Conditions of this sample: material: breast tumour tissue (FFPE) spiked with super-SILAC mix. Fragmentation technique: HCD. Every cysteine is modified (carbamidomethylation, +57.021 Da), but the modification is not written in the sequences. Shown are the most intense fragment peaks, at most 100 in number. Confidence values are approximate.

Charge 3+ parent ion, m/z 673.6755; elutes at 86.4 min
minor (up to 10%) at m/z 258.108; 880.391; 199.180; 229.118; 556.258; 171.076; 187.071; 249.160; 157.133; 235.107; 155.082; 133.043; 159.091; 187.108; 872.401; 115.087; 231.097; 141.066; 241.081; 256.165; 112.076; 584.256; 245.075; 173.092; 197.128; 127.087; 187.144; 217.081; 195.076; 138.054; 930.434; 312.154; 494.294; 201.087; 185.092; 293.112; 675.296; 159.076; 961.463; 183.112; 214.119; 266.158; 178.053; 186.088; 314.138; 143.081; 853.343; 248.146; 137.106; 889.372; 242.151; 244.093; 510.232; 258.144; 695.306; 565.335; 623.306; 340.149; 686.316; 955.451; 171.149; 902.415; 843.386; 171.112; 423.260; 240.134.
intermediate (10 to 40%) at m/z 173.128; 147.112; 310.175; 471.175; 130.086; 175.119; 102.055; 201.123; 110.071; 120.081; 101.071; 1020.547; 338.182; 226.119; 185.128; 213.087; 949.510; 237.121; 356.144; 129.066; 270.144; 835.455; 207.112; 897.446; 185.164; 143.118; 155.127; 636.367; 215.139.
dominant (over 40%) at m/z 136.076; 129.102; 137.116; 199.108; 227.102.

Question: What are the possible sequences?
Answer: PEEDLTADKANAQAAALYK
ID confidence: 99%

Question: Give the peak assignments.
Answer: y1 at 147.112, y2 at 310.175, y3 at 423.260, y4 at 494.294, y5 at 565.335, y6 at 636.367, y8 at 835.455, y9 at 949.510, y10 at 1020.547, b2 at 227.102, b3 at 356.144, b4 at 471.175, b5 at 584.256, y1-18 at 129.102, y1-17 at 130.086, a2 at 199.108, a5 at 556.258, int. AAA at 214.119, int. AAL at 256.165, Imm-Q at 101.071, Imm-E at 102.055, Imm-Y at 136.076